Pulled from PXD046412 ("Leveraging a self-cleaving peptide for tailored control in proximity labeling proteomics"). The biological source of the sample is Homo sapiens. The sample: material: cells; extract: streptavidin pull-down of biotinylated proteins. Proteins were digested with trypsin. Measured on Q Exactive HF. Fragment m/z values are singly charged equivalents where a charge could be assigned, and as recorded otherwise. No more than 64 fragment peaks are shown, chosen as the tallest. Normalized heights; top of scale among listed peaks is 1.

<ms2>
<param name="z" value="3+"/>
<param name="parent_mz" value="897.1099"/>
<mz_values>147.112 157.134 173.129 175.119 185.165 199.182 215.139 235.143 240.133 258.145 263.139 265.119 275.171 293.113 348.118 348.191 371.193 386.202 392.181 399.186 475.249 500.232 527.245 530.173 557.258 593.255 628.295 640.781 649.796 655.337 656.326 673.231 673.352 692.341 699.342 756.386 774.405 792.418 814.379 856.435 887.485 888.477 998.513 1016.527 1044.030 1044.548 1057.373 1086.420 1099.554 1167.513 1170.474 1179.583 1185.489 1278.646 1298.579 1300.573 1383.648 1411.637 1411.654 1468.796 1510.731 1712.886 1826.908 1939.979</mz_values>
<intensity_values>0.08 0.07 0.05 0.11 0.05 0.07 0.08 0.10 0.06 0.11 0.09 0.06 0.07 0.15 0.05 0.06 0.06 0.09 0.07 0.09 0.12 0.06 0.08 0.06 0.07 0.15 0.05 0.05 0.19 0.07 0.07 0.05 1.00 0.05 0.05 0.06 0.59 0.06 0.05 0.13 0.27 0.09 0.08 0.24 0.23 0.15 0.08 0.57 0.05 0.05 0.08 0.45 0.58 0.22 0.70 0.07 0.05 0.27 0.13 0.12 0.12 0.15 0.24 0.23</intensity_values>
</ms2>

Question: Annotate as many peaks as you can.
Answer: {"y1": 147.112, "y2": 275.171, "y4": 475.249, "y6": 673.352, "y7": 774.405, "y8": 887.485, "y9": 1016.527, "y10": 1179.583, "y11": 1278.646, "b5": 557.258, "b10": 1086.420, "b11": 1185.489, "b11++": 593.255, "b12": 1298.579, "b12++": 649.796, "b13": 1411.654, "b14": 1510.731, "y2-NH3": 258.145, "y3-H2O": 386.202, "y6-H2O": 655.337, "y6-NH3": 656.326, "y7-H2O": 756.386, "y9-H2O": 998.513, "b12-H2O++": 640.781, "internal LT": 215.139, "internal VY-CO": 235.143, "internal VY": 263.139, "internal YE-CO": 265.119, "internal YE": 293.113, "internal TPTA": 371.193, "internal VYE": 392.181, "internal PTAE": 399.186, "internal PTAEQ": 527.245, "internal PSDDD": 530.173}

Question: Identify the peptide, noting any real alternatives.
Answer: KPEDSPSDDDVLIVYELTPTAEQK
Certainty: confident, 99%